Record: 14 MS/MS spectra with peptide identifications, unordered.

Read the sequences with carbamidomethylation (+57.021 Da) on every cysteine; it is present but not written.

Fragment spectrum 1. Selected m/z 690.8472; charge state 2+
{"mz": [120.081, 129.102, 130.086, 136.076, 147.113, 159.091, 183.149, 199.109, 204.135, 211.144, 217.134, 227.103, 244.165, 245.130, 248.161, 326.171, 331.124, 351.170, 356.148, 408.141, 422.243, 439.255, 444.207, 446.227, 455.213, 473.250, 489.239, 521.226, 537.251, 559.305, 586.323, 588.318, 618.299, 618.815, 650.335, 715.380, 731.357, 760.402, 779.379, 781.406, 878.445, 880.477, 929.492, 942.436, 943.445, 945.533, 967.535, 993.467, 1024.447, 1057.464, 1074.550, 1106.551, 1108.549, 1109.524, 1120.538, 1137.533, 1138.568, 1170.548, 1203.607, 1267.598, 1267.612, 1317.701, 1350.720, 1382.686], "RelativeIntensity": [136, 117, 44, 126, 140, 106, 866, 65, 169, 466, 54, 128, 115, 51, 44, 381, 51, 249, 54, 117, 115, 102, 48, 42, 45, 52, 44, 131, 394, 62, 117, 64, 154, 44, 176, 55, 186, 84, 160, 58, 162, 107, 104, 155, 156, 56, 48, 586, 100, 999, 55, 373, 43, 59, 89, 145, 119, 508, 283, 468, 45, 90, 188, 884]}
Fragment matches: 147.113: y1, 204.135: y2, 351.170: y3, 537.251: y4, 650.335: y5, 779.379: y6, 942.436: y7, 1057.464: y8, 1170.548: y9, 1267.598: y10, 211.144: b2, 439.255: b4, 731.357: b6, 129.102: y1-18, 130.086: y1-17, 473.250: y4-64, 715.380: y6-64, 878.445: y7-64, 993.467: y8-64, 1106.551: y9-64, 1203.607: y10-64, 183.149: a2, 326.171: int PID, 408.141: int DYE, 521.226: int IDYE, 136.076: immonium Y, 159.091: immonium W, 943.445: y7 iso1
Proposed sequence: LPIDYEIWM[Oxidation]GK [99%]
Modifications: oxidation on M9 | Elemental formula: C65H97N13O18S

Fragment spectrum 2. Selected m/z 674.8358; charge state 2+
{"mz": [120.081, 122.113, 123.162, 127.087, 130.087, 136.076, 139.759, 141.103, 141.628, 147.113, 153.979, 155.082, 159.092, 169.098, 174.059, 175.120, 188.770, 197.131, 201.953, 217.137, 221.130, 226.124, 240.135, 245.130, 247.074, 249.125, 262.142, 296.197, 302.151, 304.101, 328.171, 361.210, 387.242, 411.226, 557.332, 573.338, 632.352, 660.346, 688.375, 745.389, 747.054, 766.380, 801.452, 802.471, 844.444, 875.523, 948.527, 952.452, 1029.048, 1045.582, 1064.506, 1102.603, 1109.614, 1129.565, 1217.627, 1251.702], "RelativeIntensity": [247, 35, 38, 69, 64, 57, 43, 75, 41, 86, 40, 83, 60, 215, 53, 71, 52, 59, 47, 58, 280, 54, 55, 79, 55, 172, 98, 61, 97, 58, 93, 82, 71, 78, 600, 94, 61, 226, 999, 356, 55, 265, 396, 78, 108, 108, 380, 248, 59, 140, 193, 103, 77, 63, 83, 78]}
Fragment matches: 147.113: y1, 262.142: y2, 361.210: y3, 557.332: y5, 688.375: y6, 801.452: y7, 948.527: y8, 1045.582: y9, 1102.603: y10, 1217.627: y11, 247.074: b2, 304.101: b3, 130.087: y1-17, 127.087: int GP-28, 155.082: int GP, 197.131: int PV, 217.137: int PF-28, 245.130: int PF, 296.197: int PVV, 302.151: int GPF, 328.171: int MPV, 411.226: int PVVD, 120.081: immonium F
Proposed sequence: MDGPFIMPVVDK [99%]
Modifications: none | Elemental formula: C61H97N13O17S2

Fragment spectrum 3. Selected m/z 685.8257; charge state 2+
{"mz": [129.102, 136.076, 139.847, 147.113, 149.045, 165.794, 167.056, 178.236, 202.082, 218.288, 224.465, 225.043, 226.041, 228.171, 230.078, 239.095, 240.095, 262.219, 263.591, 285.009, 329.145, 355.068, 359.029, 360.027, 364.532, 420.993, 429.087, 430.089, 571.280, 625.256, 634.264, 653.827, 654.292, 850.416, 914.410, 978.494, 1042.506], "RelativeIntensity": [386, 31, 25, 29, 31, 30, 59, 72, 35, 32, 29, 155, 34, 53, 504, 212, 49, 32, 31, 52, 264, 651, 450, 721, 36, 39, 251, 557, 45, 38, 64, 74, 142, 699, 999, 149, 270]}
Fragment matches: 147.113: y1, 914.410: y7, 1042.506: y8, 230.078: b2, 329.145: b3, 129.102: y1-18, 654.292: y5-64, 850.416: y7-64, 202.082: a2, 653.827: p-64^2+, 136.076: immonium Y
Proposed sequence: NDVKPVM[Oxidation]TCYK [90%]
Modifications: oxidation on M7 | Elemental formula: C58H95N15O19S2

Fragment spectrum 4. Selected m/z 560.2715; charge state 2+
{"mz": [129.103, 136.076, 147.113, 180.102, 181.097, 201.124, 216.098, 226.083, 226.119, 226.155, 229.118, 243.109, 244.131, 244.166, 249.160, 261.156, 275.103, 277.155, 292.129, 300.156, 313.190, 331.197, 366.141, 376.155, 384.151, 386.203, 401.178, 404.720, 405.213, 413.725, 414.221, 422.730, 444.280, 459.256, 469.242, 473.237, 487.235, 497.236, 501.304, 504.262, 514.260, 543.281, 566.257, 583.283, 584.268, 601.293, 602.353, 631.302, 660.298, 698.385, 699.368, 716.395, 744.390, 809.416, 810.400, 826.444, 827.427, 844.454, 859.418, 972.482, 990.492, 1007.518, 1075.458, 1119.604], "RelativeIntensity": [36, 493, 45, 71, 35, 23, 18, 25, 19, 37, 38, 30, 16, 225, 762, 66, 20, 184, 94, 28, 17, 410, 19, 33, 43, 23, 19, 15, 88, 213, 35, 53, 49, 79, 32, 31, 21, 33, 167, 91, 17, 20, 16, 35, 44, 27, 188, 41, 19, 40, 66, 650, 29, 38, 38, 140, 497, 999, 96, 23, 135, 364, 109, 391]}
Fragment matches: 147.113: y1, 261.156: y2, 459.256: y4, 631.302: y6, 744.390: y7, 859.418: y8, 376.155: b3, 129.103: y1-18, 244.131: y2-17
Proposed sequence: LM[Oxidation]DLGDPTNK [90%]
Modifications: oxidation on M2 | Elemental formula: C46H78N12O18S

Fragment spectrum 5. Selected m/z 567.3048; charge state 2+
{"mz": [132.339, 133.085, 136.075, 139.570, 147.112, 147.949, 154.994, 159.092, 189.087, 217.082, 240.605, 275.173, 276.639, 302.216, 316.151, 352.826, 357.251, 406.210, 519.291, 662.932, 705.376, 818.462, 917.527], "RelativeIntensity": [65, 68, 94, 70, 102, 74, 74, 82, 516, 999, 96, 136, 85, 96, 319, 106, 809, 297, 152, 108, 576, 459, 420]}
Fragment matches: 147.112: y1, 275.173: y3, 406.210: y4, 519.291: y5, 705.376: y6, 818.462: y7, 917.527: y8, 217.082: b2, 316.151: b3, 189.087: a2, 159.092: immonium W
Proposed sequence: SEVLWLMGAK [99%]
Modifications: none | Elemental formula: C52H84N12O14S

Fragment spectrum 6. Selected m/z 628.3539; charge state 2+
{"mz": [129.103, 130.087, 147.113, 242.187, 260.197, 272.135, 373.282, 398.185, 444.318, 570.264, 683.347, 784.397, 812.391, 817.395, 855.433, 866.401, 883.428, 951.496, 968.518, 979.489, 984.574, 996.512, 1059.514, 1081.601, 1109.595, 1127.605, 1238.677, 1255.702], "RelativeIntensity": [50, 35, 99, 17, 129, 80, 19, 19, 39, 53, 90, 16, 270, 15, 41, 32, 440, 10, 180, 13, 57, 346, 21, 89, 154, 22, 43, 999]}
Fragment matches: 147.113: y1, 260.197: y2, 373.282: y3, 444.318: y4, 984.574: y9, 272.135: b2, 570.264: b5, 683.347: b6, 812.391: b7, 883.428: b8, 996.512: b9, 1109.595: b10, 129.103: y1-18, 130.087: y1-17, 242.187: y2-18, 398.185: b7-17^2+, 866.401: b8-17, 979.489: b9-17, 784.397: a7, 855.433: a8, 968.518: a9, 1081.601: a10, 1255.702: p
Proposed sequence: RDPSNLEAILK [99%]
Modifications: none | Elemental formula: C54H94N16O18

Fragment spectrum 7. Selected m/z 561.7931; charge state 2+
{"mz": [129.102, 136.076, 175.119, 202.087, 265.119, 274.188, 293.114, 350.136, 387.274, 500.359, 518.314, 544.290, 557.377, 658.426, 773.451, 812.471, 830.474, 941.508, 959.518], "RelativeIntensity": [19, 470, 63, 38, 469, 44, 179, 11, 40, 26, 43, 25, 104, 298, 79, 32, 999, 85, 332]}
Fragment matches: 175.119: y1, 274.188: y2, 387.274: y3, 500.359: y4, 557.377: y5, 658.426: y6, 773.451: y7, 830.474: y8, 959.518: y9, 293.114: b2, 350.136: b3, 812.471: y8-18, 941.508: y9-18, 265.119: a2, 136.076: immonium Y
Proposed sequence: YEGDTGLIVR [99%]
Modifications: none | Elemental formula: C49H79N13O17

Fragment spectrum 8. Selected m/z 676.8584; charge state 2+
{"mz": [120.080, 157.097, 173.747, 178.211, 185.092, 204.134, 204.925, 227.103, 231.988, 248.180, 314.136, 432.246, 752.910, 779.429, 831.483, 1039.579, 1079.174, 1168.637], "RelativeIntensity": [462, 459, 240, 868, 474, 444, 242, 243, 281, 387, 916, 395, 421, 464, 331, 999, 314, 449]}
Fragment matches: 204.134: y2, 432.246: y4, 779.429: y7, 1039.579: y9, 1168.637: y10, 185.092: b2, 314.136: b3, 157.097: a2, 227.103: int PE, 120.080: immonium F
Proposed sequence: SPEFLSLFIDGK [90%]
Modifications: none | Elemental formula: C64H97N13O19

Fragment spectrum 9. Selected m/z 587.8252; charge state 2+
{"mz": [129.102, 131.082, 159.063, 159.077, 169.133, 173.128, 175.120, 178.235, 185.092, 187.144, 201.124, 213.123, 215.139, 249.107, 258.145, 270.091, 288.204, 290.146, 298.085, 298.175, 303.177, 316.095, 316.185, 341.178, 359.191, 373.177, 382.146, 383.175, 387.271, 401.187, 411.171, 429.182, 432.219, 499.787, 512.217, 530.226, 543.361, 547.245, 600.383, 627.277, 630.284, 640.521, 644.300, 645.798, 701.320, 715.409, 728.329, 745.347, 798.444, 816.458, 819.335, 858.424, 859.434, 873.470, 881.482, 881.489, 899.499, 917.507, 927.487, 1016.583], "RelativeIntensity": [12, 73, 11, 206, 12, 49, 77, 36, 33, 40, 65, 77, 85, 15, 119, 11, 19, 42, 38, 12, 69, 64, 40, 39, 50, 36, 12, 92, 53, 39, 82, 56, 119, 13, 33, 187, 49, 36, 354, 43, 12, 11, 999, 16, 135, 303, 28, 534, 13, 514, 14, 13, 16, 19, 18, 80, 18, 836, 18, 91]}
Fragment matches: 175.120: y1, 288.204: y2, 387.271: y3, 543.361: y5, 600.383: y6, 715.409: y7, 816.458: y8, 917.507: y9, 1016.583: y10, 159.077: b2, 258.145: b3, 359.191: b4, 798.444: y8-18, 899.499: y9-18, 499.787: y10-18^2+, 341.178: b4-18, 131.082: a2, 173.128: int VT-28, 201.124: int VT
Proposed sequence: SAVTTDGGVVIR [99%]
Modifications: none | Elemental formula: C49H87N15O18

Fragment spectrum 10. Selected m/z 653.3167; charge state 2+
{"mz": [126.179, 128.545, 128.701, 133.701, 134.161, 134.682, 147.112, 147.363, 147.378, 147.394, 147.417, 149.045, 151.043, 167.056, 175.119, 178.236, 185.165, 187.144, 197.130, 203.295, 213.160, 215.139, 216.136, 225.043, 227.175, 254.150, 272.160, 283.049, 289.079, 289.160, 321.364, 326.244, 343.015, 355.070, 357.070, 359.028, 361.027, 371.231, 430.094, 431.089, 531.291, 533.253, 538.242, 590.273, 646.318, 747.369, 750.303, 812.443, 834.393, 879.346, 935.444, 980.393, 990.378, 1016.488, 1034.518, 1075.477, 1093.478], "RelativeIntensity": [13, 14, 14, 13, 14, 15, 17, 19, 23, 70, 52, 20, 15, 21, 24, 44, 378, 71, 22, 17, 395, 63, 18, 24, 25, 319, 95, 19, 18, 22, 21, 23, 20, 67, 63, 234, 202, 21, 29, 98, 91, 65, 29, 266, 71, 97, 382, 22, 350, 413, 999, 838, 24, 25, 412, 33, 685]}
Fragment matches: 175.119: y1, 533.253: y4, 590.273: y5, 750.303: y6, 879.346: y7, 980.393: y8, 1093.478: y9, 213.160: b2, 326.244: b3, 1075.477: y9-18, 538.242: y9-18^2+, 185.165: a2, 187.144: int LT-28, 197.130: int LT-18, 215.139: int LT, 227.175: int LL
Proposed sequence: VLLTECGPTCR [99%]
Modifications: only the fixed ones | Elemental formula: C53H92N16O18S2

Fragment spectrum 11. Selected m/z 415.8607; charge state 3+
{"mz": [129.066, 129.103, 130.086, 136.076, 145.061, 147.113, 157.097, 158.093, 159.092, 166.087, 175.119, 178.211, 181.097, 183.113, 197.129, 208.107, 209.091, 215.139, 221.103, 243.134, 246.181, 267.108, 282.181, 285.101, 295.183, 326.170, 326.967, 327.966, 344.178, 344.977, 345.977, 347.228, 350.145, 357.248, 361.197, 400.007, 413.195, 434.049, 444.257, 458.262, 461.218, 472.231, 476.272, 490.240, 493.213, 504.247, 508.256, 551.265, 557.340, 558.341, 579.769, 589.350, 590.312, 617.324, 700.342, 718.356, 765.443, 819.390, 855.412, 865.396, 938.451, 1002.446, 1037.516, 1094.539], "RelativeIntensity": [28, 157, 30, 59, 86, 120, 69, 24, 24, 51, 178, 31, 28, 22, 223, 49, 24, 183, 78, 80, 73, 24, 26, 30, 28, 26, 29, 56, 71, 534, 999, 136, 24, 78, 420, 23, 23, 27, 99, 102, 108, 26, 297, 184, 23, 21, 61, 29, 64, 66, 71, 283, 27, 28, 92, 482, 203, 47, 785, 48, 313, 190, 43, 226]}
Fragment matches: 175.119: y1, 361.197: y2, 490.240: y3, 718.356: y5, 855.412: y6, 1002.446: y7, 551.265: y8^2+, 579.769: y9^2+, 145.061: b2, 158.093: y1-17, 472.231: y3-18, 700.342: y5-18, 938.451: y7-64, 493.213: y7-17^2+, 1037.516: y8-64, 1094.539: y9-64, 159.092: immonium W
Proposed sequence: SGVM[Oxidation]HEVEWR [99%]
Modifications: oxidation on M4 | Elemental formula: C53H80N16O17S

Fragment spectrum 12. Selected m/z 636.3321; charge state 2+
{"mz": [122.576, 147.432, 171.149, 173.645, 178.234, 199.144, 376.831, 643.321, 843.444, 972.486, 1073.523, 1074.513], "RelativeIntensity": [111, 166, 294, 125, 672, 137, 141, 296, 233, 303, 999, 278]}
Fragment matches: 643.321: y5, 843.444: y7, 972.486: y8, 1073.523: y9, 199.144: b2, 171.149: a2
Proposed sequence: VVTETVNQPER [90%]
Modifications: none | Elemental formula: C53H90N16O20

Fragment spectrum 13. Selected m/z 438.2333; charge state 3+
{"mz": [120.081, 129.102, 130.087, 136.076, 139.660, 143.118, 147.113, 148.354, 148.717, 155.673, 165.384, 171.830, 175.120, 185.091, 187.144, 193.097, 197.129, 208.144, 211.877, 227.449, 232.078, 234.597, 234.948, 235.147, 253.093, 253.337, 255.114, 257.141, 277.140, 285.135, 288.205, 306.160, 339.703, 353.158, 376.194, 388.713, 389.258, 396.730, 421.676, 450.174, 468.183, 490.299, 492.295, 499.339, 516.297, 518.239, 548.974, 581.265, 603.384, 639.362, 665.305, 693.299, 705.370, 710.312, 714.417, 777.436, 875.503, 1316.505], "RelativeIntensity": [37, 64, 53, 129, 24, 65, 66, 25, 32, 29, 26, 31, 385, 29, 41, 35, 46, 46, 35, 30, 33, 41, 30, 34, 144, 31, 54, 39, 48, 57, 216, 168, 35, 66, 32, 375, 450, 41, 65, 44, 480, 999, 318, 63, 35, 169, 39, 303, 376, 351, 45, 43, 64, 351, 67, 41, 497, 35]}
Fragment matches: 175.120: y1, 288.205: y2, 389.258: y3, 490.299: y4, 603.384: y5, 353.158: b3, 468.183: b4, 234.597: b4^2+, 581.265: b5, 710.312: b6, 714.417: y6-18, 450.174: b4-18, 253.093: int HD
Proposed sequence: TNHDIELTTLR [99%]
Modifications: none | Elemental formula: C55H93N17O20

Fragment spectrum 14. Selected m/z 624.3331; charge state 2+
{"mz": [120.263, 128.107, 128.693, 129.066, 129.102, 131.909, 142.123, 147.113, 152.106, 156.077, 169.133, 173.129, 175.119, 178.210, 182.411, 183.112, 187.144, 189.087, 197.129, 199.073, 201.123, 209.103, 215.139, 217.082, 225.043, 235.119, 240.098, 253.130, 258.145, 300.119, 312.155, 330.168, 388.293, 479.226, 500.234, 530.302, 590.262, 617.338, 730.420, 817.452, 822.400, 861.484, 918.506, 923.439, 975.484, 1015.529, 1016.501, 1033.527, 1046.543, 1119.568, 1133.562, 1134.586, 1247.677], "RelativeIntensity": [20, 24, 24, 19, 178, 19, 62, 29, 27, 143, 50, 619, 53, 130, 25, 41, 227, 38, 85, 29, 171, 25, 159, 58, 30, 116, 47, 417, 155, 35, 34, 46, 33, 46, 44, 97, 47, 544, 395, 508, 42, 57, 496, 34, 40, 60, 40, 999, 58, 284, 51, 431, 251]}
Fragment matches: 175.119: y1, 530.302: y4, 617.338: y5, 730.420: y6, 817.452: y7, 918.506: y8, 1033.527: y9, 1134.586: y10, 215.139: b2, 330.168: b3, 1016.501: y9-17, 197.129: b2-18, 312.155: b3-18, 500.234: b5-18, 187.144: a2, 173.129: int SL-28, 183.112: int SL-18, 189.087: int TS, 199.073: int TD-18, 201.123: int SL, 217.082: int TD
Proposed sequence: LTDTSLSNQLR [99%]
Modifications: none | Elemental formula: C51H90N16O20

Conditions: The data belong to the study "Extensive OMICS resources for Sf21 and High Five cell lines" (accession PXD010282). The study covers Spodoptera frugiperda and Trichoplusia ni. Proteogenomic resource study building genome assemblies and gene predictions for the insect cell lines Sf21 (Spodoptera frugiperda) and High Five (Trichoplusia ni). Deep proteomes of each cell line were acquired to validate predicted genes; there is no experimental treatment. For digestion, trypsin was used. Fragment m/z values are singly charged equivalents where a charge could be assigned, and as recorded otherwise.